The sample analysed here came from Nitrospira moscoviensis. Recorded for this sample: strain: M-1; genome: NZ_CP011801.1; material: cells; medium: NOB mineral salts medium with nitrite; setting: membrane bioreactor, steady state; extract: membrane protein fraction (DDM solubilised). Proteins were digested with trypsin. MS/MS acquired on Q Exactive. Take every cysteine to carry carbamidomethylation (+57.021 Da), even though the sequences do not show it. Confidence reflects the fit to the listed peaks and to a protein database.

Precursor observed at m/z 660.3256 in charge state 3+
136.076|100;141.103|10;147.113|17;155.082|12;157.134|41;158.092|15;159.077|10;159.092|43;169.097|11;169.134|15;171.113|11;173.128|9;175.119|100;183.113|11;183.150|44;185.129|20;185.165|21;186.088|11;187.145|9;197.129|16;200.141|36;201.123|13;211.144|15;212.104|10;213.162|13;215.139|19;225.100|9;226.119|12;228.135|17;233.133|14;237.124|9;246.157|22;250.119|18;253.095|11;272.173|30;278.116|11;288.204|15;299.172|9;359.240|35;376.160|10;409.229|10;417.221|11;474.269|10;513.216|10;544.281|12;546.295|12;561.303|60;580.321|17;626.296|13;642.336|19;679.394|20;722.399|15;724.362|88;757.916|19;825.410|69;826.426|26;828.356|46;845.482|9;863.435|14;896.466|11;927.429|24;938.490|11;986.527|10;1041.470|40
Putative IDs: {"M[Oxidation]IDHLSDVNLTYSDLAR": "very high"}
Calculated monoisotopic mass: 1977.9466 Da
Precursor error: +4.2 ppm
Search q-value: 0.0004
Peak annotations: 175.119 is y(1); 136.076 is imm. Y; 724.362 is y(6); 825.410 is y(7); 561.303 is y(5); 828.356 is b(7); 157.134 is LA-CO internal; 1041.470 is b(9); 200.141 is NL-CO internal; 359.240 is y(3); 927.429 is b(8); 246.157 is y(2); 185.129 is LA internal; 215.139 is LT internal; 228.135 is NL internal; 197.129 is b(2)-CH4SO; 158.092 is y(1)-NH3; 233.133 is a(2); 626.296 is b(5); 201.123 is LS internal; 544.281 is y(5)-NH3; 253.095 is DH internal; 183.113 is LS-H2O internal; 938.490 is y(8); 376.160 is b(3); 513.216 is b(4); 474.269 is y(4); 187.145 is LT-CO internal; 173.128 is LS-CO internal; 225.100 is DH-CO internal